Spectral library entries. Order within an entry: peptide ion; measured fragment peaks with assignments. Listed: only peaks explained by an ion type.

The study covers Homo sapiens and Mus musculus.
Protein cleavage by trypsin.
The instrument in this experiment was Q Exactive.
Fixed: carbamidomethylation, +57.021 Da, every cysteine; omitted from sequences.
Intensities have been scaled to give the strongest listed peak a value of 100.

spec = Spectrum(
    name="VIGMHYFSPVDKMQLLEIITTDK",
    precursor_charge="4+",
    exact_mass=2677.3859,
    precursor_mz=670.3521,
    mzs=[101.071,102.055,104.053,110.071,120.081,129.102,130.086,136.076,147.112,185.165,213.159,244.128,262.140,270.181,326.128,363.187,464.234,489.189,577.317,690.401,819.446,872.476,932.530,935.440,1045.609,1173.683],
    intensities=[14.0,18.0,19.2,34.7,97.9,57.6,15.6,66.3,30.1,100.0,20.9,12.6,17.9,6.8,24.3,19.0,47.8,10.8,29.5,22.0,30.1,12.2,20.4,8.8,13.0,7.8],
    assignment=["immonium Q","immonium E","immonium M","immonium H","immonium F","y1-H2O","y1-NH3","immonium Y","y1","a2","b2","y2-H2O","y2","b3","internal GMH","y3","y4","internal GMHY","y5","y6","y7","y15^2+","y8","b8","y9","y10"]
)
Certainty: 0.99

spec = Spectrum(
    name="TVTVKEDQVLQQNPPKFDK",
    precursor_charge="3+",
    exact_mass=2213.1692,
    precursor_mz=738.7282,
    mzs=[101.071,120.081,129.102,130.086,147.112,173.128,201.123,242.149,262.139,284.158,323.206,366.208,383.228,409.208,634.354,731.408,828.418,845.449,901.457,956.482,1000.527,1007.528],
    intensities=[33.1,5.7,38.4,5.5,17.4,100.0,46.9,14.4,7.8,4.9,15.6,6.9,4.6,7.0,16.3,77.1,6.7,19.4,16.7,23.5,14.8,7.8],
    assignment=["immonium Q","immonium F","y1-H2O","y1-NH3","y1","a2","b2","internal LQ","y2","b3-H2O","internal PPK","y6^2+","b4-H2O","y3","y5","y6","y7-NH3","y7","b8","y8-NH3","b9","y17^2+"]
)
Certainty: 0.99